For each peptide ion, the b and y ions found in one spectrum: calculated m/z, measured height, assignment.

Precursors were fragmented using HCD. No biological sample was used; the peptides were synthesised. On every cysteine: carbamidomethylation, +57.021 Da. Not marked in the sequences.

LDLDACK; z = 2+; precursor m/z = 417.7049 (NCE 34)
moz=307.143; int=999; annotation=y(2),
moz=378.181; int=759; annotation=y(3),
moz=229.118; int=679; annotation=b(2),
moz=721.319; int=679; annotation=y(6),
moz=606.292; int=649; annotation=y(5),
moz=493.208; int=559; annotation=y(4),
moz=147.113; int=310; annotation=y(1)

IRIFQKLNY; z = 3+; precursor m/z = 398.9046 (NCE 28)
moz=658.404; int=999; annotation=b(5),
moz=507.316; int=779; annotation=b(8)++,
moz=182.081; int=759; annotation=y(1),
moz=383.277; int=639; annotation=b(3),
moz=530.345; int=569; annotation=b(4),
moz=270.192; int=480; annotation=b(2),
moz=450.295; int=390; annotation=b(7)++,
moz=537.303; int=390; annotation=y(4),
moz=541.311; int=350; annotation=y(8)++,
moz=665.362; int=190; annotation=y(5),
moz=786.498; int=190; annotation=b(6),
moz=296.124; int=100; annotation=y(2),
moz=393.753; int=100; annotation=b(6)++,
moz=329.705; int=50; annotation=b(5)++,
moz=409.208; int=40; annotation=y(3),
moz=899.583; int=30; annotation=b(7),
moz=265.676; int=20; annotation=b(4)++,
moz=812.430; int=20; annotation=y(6),
moz=135.600; int=10; annotation=b(2)++

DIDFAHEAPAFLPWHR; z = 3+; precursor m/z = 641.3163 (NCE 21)
moz=595.310; int=999; annotation=y(4),
moz=298.159; int=413; annotation=y(4)++,
moz=607.777; int=253; annotation=b(11)++,
moz=1214.548; int=230; annotation=b(11),
moz=847.415; int=138; annotation=y(14)++,
moz=1067.479; int=138; annotation=b(10),
moz=664.320; int=115; annotation=b(12)++,
moz=354.701; int=92; annotation=y(5)++,
moz=534.243; int=92; annotation=b(10)++,
moz=899.389; int=92; annotation=b(8),
moz=512.280; int=80; annotation=y(8)++,
moz=680.849; int=80; annotation=y(11)++,
moz=708.394; int=80; annotation=y(5),
moz=1327.632; int=80; annotation=b(12),
moz=229.118; int=57; annotation=b(2),
moz=716.368; int=57; annotation=y(12)++,
moz=428.235; int=46; annotation=y(6)++,
moz=498.257; int=46; annotation=y(3),
moz=498.725; int=46; annotation=b(9)++,
moz=855.462; int=46; annotation=y(6),
moz=344.145; int=34; annotation=b(3),
moz=789.902; int=34; annotation=y(13)++,
moz=175.119; int=23; annotation=y(1),
moz=562.251; int=23; annotation=b(5),
moz=828.352; int=23; annotation=b(7),
moz=312.178; int=11; annotation=y(2),
moz=450.198; int=11; annotation=b(8)++,
moz=547.798; int=11; annotation=y(9)++,
moz=612.320; int=11; annotation=y(10)++,
moz=874.415; int=11; annotation=b(15)++,
moz=926.500; int=11; annotation=y(7),
moz=1023.552; int=11; annotation=y(8)

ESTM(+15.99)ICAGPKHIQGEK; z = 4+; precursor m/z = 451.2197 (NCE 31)
moz=612.811; int=999; annotation=y(11)++,
moz=532.796; int=589; annotation=y(10)++,
moz=669.353; int=450; annotation=y(12)++,
moz=497.277; int=430; annotation=y(9)++,
moz=147.113; int=340; annotation=y(1),
moz=446.571; int=340; annotation=y(12)+++,
moz=333.177; int=290; annotation=y(3),
moz=711.378; int=290; annotation=y(6),
moz=461.235; int=210; annotation=y(4),
moz=408.877; int=190; annotation=y(11)+++,
moz=468.767; int=180; annotation=y(8)++,
moz=574.320; int=180; annotation=y(5),
moz=356.193; int=170; annotation=y(6)++,
moz=495.583; int=110; annotation=y(13)+++,
moz=287.663; int=90; annotation=y(5)++,
moz=742.871; int=90; annotation=y(13)++,
moz=529.266; int=70; annotation=y(14)+++,
moz=355.533; int=60; annotation=y(10)+++,
moz=217.082; int=50; annotation=b(2),
moz=231.121; int=50; annotation=y(4)++,
moz=331.854; int=50; annotation=y(9)+++,
moz=276.155; int=40; annotation=y(2),
moz=936.526; int=40; annotation=y(8),
moz=993.548; int=40; annotation=y(9),
moz=1064.585; int=40; annotation=y(10),
moz=839.473; int=30; annotation=y(7),
moz=312.847; int=20; annotation=y(8)+++,
moz=465.165; int=20; annotation=b(4),
moz=558.276; int=20; annotation=y(15)+++

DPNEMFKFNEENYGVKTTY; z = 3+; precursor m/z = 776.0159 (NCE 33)
moz=182.081; int=999; annotation=y(1),
moz=512.271; int=971; annotation=y(4),
moz=456.173; int=844; annotation=b(4),
moz=668.361; int=718; annotation=y(6),
moz=213.087; int=661; annotation=b(2),
moz=283.129; int=478; annotation=y(2),
moz=327.130; int=464; annotation=b(3),
moz=587.213; int=338; annotation=b(5),
moz=831.425; int=338; annotation=y(7),
moz=734.281; int=239; annotation=b(6),
moz=945.468; int=183; annotation=y(8),
moz=611.340; int=141; annotation=y(5),
moz=384.177; int=113; annotation=y(3),
moz=796.883; int=84; annotation=y(13)++,
moz=870.417; int=84; annotation=y(14)++,
moz=1009.445; int=70; annotation=b(8),
moz=1057.480; int=70; annotation=y(17)++,
moz=1074.510; int=70; annotation=y(9),
moz=935.938; int=56; annotation=y(15)++

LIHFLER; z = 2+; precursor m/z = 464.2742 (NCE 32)
moz=351.190; int=999; annotation=y(5)++,
moz=564.314; int=599; annotation=y(4),
moz=701.373; int=430; annotation=y(5),
moz=417.246; int=190; annotation=y(3),
moz=175.119; int=140; annotation=y(1),
moz=364.234; int=100; annotation=b(3),
moz=407.732; int=70; annotation=y(6)++,
moz=304.162; int=30; annotation=y(2),
moz=814.457; int=30; annotation=y(6),
moz=227.175; int=20; annotation=b(2)

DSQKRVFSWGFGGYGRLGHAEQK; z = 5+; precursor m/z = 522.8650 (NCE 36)
moz=636.826; int=999; annotation=y(12)++,
moz=608.315; int=340; annotation=y(11)++,
moz=147.113; int=310; annotation=y(1),
moz=424.886; int=280; annotation=y(12)+++,
moz=475.251; int=270; annotation=y(4),
moz=498.273; int=260; annotation=y(9)++,
moz=596.299; int=220; annotation=b(10)++,
moz=275.171; int=190; annotation=y(2),
moz=738.871; int=190; annotation=y(14)++,
moz=579.804; int=180; annotation=y(10)++,
moz=710.360; int=140; annotation=y(13)++,
moz=405.879; int=130; annotation=y(11)+++,
moz=667.003; int=100; annotation=b(18)+++,
moz=203.066; int=80; annotation=b(2),
moz=386.872; int=80; annotation=y(10)+++,
moz=308.164; int=70; annotation=b(5)++,
moz=404.214; int=70; annotation=y(3),
moz=473.909; int=70; annotation=y(13)+++,
moz=474.749; int=70; annotation=b(8)++,
moz=998.495; int=60; annotation=y(18)++,
moz=306.659; int=50; annotation=y(5)++,
moz=431.233; int=50; annotation=b(7)++,
moz=610.301; int=50; annotation=b(16)+++,
moz=612.310; int=50; annotation=y(5),
moz=861.458; int=50; annotation=b(7),
moz=567.788; int=40; annotation=b(9)++,
moz=669.331; int=40; annotation=y(6),
moz=712.689; int=40; annotation=b(19)+++,
moz=714.389; int=40; annotation=b(6),
moz=357.698; int=30; annotation=b(6)++,
moz=492.916; int=30; annotation=y(14)+++,
moz=615.321; int=30; annotation=b(5),
moz=238.129; int=20; annotation=y(4)++,
moz=469.762; int=20; annotation=y(8)++,
moz=669.833; int=20; annotation=b(11)++,
moz=779.382; int=20; annotation=b(21)+++,
moz=782.416; int=20; annotation=y(7),
moz=832.428; int=20; annotation=y(22)+++,
moz=1000.000; int=20; annotation=b(18)++

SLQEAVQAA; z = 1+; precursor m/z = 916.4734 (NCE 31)
moz=529.262; int=999; annotation=b(5),
moz=458.225; int=629; annotation=b(4),
moz=628.330; int=410; annotation=b(6),
moz=329.182; int=350; annotation=b(3),
moz=201.123; int=220; annotation=b(2),
moz=827.426; int=190; annotation=b(8),
moz=289.151; int=130; annotation=y(3),
moz=756.389; int=60; annotation=b(7)

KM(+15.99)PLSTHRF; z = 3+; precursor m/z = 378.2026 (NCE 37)
moz=647.326; int=999; annotation=y(5),
moz=459.246; int=529; annotation=y(3),
moz=760.410; int=460; annotation=y(6),
moz=560.294; int=390; annotation=y(4),
moz=322.187; int=320; annotation=y(2),
moz=230.127; int=260; annotation=y(3)++,
moz=276.138; int=150; annotation=b(2),
moz=373.190; int=90; annotation=b(3),
moz=857.463; int=70; annotation=y(7),
moz=429.235; int=60; annotation=y(7)++,
moz=324.167; int=50; annotation=y(5)++,
moz=486.274; int=50; annotation=b(4),
moz=166.086; int=40; annotation=y(1),
moz=280.651; int=40; annotation=y(4)++

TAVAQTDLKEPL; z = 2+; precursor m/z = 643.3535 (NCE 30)
moz=229.155; int=999; annotation=y(2),
moz=173.092; int=607; annotation=b(2),
moz=272.160; int=392; annotation=b(3),
moz=132.102; int=313; annotation=y(1),
moz=1057.552; int=215; annotation=b(10),
moz=1014.547; int=176; annotation=y(9),
moz=343.198; int=137; annotation=b(4),
moz=815.451; int=137; annotation=y(7),
moz=943.509; int=118; annotation=y(8),
moz=486.292; int=78; annotation=y(4),
moz=599.376; int=78; annotation=y(5),
moz=557.311; int=59; annotation=y(10)++,
moz=572.304; int=59; annotation=b(6),
moz=577.806; int=59; annotation=b(11)++,
moz=1113.615; int=59; annotation=y(10),
moz=358.197; int=39; annotation=y(3),
moz=471.256; int=39; annotation=b(5),
moz=687.331; int=39; annotation=b(7),
moz=800.415; int=39; annotation=b(8)